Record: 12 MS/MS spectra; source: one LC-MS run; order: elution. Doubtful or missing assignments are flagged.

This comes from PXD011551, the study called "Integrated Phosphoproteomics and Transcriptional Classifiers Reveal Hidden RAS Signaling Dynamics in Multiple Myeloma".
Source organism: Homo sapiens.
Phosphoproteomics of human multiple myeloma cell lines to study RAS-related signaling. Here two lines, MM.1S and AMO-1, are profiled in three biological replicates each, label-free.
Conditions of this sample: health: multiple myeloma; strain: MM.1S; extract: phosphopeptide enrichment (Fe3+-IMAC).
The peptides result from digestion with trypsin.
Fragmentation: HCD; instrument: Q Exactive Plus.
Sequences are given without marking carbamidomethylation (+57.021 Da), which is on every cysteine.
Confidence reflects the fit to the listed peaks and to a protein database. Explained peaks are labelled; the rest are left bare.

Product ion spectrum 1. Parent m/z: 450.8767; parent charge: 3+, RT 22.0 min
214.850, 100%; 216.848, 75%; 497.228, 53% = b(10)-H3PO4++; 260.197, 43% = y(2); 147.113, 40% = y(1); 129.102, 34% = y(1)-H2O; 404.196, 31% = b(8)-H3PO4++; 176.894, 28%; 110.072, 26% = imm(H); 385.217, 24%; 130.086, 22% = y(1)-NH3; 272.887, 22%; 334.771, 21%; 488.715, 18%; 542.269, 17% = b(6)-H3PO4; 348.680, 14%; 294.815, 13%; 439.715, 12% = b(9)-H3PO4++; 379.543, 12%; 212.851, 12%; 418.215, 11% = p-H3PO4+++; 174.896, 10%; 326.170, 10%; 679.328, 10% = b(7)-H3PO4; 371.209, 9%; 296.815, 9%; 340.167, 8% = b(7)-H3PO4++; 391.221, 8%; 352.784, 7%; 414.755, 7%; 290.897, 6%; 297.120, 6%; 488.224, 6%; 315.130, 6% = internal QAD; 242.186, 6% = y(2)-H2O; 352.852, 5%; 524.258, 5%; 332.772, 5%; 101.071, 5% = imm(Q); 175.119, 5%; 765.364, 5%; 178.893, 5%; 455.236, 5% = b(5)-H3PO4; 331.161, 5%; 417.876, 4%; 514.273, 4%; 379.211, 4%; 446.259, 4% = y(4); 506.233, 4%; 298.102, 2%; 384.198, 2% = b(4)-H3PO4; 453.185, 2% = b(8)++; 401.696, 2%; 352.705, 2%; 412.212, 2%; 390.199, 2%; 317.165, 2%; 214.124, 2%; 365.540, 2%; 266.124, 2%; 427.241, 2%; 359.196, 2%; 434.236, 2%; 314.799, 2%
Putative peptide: RSAS(+79.97)ASHQADIK
Match probability: 0.40
Not ruled out: RSASAS(+79.97)HQADIK, probability 0.35; RS(+79.97)ASASHQADIK, probability 0.25
The peaks do not settle the modification site.
Organism: Homo sapiens

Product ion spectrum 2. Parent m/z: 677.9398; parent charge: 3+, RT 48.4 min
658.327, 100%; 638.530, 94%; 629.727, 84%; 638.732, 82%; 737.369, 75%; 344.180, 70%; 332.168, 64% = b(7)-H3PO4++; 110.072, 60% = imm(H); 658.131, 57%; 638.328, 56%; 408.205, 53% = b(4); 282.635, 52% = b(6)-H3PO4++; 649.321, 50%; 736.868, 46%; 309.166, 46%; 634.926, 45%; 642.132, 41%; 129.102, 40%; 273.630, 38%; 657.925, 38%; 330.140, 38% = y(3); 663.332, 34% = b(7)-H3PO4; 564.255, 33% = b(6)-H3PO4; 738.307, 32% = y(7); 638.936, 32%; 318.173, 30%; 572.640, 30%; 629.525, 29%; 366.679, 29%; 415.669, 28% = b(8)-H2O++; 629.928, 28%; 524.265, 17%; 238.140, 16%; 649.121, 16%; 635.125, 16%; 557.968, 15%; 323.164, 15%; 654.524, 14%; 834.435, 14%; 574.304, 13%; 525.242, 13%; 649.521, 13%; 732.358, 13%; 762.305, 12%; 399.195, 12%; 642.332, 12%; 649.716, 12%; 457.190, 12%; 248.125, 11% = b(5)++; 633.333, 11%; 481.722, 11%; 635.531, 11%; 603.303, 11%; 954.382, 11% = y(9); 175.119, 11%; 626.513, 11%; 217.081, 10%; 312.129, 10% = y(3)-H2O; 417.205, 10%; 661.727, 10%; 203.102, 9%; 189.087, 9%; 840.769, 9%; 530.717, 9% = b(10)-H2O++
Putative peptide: RGGHSS(+79.97)VSTESESSSFHSS
Match probability: 0.65
Not ruled out: RGGHS(+79.97)SVSTESESSSFHSS, probability 0.25
The peaks do not settle the modification site.
Organism: Homo sapiens

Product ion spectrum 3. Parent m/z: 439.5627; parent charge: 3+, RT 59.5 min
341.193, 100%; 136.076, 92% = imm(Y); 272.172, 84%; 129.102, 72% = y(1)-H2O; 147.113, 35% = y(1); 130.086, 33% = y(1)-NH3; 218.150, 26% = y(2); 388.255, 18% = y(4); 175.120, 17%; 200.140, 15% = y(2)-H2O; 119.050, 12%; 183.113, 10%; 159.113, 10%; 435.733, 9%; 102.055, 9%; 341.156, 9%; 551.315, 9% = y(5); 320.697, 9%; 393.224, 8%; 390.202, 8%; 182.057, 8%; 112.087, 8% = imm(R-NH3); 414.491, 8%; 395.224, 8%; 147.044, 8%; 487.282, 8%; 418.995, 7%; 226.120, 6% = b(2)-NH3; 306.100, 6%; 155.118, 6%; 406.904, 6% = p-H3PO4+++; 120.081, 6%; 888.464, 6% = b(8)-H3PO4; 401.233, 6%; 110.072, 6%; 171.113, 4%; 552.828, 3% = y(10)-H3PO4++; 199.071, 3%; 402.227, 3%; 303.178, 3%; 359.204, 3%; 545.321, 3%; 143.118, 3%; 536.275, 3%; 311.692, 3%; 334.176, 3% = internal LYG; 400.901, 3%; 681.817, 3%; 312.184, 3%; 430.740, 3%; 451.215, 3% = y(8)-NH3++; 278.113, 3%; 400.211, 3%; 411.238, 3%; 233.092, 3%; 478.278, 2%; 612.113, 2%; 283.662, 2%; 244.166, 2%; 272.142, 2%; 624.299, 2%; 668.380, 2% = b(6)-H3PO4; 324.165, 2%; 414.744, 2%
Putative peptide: NKRSS(+79.97)LYGIAK
Match probability: 0.60
Not ruled out: NKRS(+79.97)SLYGIAK, probability 0.35
The peaks do not settle the modification site.
Organism: Homo sapiens

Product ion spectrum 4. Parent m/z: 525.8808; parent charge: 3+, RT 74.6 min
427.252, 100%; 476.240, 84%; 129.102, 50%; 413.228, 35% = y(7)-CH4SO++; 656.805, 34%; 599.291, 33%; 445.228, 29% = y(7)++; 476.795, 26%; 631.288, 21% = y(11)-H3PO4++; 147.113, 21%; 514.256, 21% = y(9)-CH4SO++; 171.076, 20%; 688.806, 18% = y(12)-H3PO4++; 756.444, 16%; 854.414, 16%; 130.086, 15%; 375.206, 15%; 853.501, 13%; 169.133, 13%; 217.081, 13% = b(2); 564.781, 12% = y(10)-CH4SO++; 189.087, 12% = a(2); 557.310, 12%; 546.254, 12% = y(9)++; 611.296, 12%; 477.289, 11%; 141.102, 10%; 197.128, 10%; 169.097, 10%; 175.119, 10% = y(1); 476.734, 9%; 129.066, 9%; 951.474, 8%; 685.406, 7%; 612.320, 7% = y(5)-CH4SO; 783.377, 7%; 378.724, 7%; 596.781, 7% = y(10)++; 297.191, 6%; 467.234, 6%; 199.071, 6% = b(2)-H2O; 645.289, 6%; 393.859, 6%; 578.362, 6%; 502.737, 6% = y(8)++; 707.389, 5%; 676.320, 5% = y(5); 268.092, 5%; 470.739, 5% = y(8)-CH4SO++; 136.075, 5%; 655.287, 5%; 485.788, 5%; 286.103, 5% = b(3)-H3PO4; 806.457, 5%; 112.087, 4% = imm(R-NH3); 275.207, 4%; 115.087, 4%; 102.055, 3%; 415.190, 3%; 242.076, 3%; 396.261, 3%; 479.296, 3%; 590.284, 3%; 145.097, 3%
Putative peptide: TDS(+79.97)TSDGRPAWM(+15.99)R
Match probability: 0.98
Organism: Homo sapiens
Order not shown by the fragments: T1-D2, G7-R8, P9-M12

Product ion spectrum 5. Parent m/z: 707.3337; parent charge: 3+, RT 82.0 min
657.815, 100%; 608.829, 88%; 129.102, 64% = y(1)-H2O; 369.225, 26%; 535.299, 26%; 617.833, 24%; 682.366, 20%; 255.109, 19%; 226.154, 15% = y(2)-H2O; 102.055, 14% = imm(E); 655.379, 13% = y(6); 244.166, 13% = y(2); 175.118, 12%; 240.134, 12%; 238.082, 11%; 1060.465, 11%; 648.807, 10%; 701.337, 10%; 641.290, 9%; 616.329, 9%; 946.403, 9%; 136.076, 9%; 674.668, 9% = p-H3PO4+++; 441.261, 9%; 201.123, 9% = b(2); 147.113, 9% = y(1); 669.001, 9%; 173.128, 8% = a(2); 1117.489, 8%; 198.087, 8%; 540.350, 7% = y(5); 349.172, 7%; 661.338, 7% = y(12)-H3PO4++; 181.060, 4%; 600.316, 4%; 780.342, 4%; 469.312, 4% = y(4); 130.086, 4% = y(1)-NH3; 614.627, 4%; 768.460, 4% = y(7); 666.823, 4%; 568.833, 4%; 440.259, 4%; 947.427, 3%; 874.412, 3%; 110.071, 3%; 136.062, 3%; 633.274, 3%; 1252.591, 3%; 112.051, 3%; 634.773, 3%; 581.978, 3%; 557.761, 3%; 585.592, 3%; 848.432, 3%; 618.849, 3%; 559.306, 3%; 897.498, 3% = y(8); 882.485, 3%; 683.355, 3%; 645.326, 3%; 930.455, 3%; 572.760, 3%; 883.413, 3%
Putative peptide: VTKNEEPS(+79.97)EEEIDAPKPK
Match probability: 0.90
Organism: Homo sapiens
Order not shown by the fragments: V1-T2, K3-E10, P15-K16

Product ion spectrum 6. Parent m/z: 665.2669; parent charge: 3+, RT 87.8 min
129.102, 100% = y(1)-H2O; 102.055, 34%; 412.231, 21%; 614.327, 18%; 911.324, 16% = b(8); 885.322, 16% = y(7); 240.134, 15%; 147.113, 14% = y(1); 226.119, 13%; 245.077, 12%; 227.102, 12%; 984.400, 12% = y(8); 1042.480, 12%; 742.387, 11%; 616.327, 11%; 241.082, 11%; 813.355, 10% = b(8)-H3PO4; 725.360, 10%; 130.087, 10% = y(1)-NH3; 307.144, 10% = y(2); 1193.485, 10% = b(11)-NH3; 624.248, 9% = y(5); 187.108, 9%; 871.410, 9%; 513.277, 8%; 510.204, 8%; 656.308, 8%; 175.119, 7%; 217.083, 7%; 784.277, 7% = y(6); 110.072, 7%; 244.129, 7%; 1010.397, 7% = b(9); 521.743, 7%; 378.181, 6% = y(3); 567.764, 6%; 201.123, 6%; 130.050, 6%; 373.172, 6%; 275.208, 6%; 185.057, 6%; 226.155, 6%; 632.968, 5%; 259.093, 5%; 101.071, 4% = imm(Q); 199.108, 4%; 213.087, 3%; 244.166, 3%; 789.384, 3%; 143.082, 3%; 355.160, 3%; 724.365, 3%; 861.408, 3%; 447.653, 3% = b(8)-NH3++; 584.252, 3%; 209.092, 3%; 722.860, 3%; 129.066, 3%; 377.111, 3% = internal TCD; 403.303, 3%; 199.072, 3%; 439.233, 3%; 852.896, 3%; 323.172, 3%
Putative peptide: KGS(+79.97)SNNQDVVTCDMACK
Match probability: 0.55
Not ruled out: KGSS(+79.97)NNQDVVTCDMACK, probability 0.45
The peaks do not settle the modification site.
Organism: Homo sapiens

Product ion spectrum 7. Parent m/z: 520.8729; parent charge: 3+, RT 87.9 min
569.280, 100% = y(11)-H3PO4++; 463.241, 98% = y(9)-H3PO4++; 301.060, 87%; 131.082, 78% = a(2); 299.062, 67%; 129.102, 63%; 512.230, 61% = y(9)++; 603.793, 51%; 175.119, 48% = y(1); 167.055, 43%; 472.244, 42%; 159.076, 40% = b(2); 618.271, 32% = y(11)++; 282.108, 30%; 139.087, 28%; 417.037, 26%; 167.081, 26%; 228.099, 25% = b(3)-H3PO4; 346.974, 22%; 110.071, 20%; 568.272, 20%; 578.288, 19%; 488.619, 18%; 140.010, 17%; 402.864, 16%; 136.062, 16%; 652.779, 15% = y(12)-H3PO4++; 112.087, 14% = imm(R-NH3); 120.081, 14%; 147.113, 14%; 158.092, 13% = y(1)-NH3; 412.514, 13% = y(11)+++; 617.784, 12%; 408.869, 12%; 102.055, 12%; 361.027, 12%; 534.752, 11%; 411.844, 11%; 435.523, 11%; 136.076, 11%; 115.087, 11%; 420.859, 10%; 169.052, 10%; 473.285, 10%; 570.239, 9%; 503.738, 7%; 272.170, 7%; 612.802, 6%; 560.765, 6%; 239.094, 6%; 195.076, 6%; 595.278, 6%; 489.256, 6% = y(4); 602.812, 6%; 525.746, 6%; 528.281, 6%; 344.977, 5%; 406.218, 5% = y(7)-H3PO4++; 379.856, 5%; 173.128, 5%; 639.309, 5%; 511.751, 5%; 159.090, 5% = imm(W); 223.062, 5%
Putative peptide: SAS(+79.97)PDGGPRS(+79.97)AGWR
Match probability: 0.90
Organism: Homo sapiens
Order not shown by the fragments: S1-A2, P4-D5, G6-S10, A11-W13

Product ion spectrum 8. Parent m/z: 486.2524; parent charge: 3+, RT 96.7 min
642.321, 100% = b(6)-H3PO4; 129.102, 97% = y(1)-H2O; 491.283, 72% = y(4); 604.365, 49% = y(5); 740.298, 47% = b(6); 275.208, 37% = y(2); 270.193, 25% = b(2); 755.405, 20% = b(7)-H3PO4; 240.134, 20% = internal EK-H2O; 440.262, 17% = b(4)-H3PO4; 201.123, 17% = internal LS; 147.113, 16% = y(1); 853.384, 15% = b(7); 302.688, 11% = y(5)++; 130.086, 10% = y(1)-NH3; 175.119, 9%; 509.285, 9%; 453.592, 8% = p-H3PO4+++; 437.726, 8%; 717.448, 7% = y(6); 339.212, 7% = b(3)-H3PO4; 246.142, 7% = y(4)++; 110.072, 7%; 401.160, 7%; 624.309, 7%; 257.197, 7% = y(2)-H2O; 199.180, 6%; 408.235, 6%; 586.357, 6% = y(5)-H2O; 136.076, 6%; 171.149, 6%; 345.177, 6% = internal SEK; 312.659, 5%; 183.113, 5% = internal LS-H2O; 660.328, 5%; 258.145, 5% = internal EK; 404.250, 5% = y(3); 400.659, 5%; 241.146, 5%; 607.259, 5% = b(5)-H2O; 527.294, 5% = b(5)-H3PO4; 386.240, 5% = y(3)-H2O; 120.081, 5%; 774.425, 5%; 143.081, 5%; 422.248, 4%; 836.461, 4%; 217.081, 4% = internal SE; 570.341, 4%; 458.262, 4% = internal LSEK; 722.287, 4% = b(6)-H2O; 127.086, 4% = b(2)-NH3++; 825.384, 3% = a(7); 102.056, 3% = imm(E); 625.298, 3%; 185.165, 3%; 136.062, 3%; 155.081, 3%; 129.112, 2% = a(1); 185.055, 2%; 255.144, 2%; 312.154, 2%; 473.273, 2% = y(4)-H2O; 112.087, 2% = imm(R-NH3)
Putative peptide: RIS(+79.97)TSDILSEKK
Match probability: 0.80
Not ruled out: RIST(+79.97)SDILSEKK, probability 0.15
The peaks do not settle the modification site.
Organism: Homo sapiens

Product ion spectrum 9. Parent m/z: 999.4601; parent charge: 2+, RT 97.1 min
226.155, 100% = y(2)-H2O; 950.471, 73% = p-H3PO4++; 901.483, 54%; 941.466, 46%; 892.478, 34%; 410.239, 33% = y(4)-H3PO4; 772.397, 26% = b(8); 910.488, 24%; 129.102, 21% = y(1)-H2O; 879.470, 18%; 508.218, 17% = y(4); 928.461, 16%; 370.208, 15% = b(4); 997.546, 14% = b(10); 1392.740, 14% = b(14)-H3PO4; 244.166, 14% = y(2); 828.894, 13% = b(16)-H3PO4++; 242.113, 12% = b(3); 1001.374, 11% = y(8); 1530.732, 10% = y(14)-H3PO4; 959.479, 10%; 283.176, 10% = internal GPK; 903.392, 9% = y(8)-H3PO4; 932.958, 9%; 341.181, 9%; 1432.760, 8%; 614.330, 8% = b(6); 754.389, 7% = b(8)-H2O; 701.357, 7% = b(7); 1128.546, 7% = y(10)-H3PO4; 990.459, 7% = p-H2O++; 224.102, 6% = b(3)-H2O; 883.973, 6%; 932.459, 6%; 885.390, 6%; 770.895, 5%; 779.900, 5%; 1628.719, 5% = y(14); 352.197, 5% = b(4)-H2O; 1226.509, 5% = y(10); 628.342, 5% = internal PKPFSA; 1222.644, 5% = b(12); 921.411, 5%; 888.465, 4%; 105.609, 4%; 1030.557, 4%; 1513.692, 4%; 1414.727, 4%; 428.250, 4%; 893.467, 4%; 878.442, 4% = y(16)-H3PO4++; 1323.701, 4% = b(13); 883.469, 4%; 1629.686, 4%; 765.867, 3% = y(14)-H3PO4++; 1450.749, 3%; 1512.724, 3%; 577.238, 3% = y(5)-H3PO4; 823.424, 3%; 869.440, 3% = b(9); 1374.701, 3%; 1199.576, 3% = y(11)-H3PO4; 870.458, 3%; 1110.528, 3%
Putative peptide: SGPKPFSAPKPQTS(+79.97)PS(+79.97)PK
Match probability: 0.99
Organism: Homo sapiens
Order not shown by the fragments: S1-P3, P5-F6, P11-Q12, P15-S16, P17-K18

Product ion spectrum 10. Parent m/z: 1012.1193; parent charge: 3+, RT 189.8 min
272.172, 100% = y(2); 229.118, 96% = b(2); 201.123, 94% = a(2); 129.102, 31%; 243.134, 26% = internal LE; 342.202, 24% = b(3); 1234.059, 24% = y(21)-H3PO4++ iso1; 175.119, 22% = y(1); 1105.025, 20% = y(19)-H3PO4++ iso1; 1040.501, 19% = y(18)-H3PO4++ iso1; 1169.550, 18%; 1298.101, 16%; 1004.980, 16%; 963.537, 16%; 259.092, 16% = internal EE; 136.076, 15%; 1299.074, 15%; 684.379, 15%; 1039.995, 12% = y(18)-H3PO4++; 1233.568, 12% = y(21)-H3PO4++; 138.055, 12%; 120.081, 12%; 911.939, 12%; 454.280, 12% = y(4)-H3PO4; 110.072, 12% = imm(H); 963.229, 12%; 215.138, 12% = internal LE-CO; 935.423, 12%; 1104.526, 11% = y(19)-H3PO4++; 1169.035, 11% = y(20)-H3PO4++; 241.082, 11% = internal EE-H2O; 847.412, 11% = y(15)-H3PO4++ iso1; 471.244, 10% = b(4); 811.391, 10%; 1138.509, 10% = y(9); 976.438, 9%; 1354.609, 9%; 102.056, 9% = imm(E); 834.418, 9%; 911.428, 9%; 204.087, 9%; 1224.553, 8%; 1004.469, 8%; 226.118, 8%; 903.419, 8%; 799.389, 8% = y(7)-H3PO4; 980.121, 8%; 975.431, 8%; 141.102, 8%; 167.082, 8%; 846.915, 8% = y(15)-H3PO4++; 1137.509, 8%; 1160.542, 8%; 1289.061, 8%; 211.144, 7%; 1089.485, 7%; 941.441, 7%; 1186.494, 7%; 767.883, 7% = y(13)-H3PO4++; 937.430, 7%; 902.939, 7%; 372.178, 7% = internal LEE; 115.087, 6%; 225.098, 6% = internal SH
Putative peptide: DLLEEEEAWEASHKNDLQDTEIS(+79.97)PR
Match probability: 0.98
Organism: Homo sapiens
Order not shown by the fragments: D1-L2, E5-D16, L17-S23

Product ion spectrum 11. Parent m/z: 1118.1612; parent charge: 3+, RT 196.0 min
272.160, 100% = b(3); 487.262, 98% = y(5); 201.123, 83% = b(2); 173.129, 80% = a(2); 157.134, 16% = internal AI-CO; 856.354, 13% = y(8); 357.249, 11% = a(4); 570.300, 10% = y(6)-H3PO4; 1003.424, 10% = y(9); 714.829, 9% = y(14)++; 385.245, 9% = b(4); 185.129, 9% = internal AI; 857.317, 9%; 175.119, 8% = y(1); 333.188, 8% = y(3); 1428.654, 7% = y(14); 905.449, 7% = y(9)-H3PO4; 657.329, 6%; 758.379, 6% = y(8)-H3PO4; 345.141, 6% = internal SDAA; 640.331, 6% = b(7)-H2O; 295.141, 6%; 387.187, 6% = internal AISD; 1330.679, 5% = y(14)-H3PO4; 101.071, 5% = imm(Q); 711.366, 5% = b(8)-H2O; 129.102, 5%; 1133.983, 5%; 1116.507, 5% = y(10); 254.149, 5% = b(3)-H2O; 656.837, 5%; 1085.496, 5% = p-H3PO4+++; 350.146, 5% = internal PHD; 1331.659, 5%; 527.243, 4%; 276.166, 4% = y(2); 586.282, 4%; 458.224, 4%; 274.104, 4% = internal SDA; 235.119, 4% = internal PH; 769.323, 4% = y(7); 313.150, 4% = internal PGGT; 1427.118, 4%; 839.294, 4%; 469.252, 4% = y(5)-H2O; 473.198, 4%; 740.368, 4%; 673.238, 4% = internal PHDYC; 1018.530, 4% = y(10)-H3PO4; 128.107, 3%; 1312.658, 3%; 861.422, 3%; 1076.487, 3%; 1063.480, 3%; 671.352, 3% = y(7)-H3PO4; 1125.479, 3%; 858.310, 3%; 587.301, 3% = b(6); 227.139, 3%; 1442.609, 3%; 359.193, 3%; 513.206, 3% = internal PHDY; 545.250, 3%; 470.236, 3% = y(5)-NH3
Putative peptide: TVAISDAAQLPHDYCTT(+79.97)PGGTLFSTT(+79.97)PGGTR
Match probability: 0.55
Not ruled out: TVAISDAAQLPHDYCT(+79.97)TPGGTLFSTT(+79.97)PGGTR, probability 0.15; TVAIS(+79.97)DAAQLPHDYCTTPGGTLFSTT(+79.97)PGGTR, probability 0.10; TVAISDAAQLPHDY(+79.97)CTTPGGTLFSTT(+79.97)PGGTR, probability 0.10
The peaks do not settle the modification site.
Organism: Homo sapiens

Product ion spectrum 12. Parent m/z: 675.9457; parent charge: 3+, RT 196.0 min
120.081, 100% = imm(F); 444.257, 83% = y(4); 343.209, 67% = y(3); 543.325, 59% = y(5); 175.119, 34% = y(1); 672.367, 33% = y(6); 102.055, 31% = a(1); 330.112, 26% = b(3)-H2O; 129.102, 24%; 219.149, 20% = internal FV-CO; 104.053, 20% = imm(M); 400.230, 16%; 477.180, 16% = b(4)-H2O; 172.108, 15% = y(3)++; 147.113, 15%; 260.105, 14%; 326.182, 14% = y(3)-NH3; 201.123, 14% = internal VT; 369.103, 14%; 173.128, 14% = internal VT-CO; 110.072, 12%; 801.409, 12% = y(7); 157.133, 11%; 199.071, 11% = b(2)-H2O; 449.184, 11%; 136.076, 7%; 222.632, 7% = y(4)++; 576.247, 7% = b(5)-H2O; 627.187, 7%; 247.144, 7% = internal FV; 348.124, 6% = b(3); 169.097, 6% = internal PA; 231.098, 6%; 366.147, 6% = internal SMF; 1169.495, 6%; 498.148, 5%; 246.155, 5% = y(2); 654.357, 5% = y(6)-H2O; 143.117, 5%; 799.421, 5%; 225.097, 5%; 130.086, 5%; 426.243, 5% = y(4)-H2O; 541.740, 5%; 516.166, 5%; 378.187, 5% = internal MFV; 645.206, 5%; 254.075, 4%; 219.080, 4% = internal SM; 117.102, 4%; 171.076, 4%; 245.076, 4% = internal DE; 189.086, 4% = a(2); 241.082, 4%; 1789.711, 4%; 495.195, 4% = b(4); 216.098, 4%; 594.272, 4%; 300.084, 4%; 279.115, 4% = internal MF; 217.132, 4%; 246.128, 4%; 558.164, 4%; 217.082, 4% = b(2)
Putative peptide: ESMFVFSS(+79.97)DDEEVTPAR
Match probability: 0.55
Not ruled out: ESMFVFS(+79.97)SDDEEVTPAR, probability 0.45
The peaks do not settle the modification site.
Organism: Homo sapiens